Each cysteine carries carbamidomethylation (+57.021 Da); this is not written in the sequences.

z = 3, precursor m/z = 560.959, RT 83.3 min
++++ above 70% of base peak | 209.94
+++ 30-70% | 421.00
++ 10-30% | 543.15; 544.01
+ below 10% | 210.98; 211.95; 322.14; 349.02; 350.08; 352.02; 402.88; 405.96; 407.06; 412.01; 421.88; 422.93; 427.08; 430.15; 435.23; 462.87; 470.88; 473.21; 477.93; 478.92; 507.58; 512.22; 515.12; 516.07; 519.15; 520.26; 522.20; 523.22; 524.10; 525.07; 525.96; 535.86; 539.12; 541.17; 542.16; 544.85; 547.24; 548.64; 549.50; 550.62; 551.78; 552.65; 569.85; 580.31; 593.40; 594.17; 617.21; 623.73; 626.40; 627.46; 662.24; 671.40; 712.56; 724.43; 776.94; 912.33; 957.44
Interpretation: GAETAITAIEMASLFR
Confidence in the match: 0.99
Competing matches: n/a
Elemental formula: C73H121N19O24S | Monoisotopic mass: 1679.8553 Da | Intensity explained: 18% | Bonds covered: 7 of 15 | Residues the ladder does not order: G1-A2, E3-A5, T7-M11, F15-R16
Fragment matches:
ion	m/z
y2	322.14
y3	435.23
y4	522.20
y5	593.40
y10++	569.85
y14++	776.94
b5	430.15
b6	543.15
b12++	580.31
b14-H2O++	671.40
y4 M+1	523.22

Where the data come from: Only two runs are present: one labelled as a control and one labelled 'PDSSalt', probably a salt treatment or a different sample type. Proteolysis was carried out with trypsin. Fragmented using CID. The fragment scans are low resolution (about ±0.5 m/z).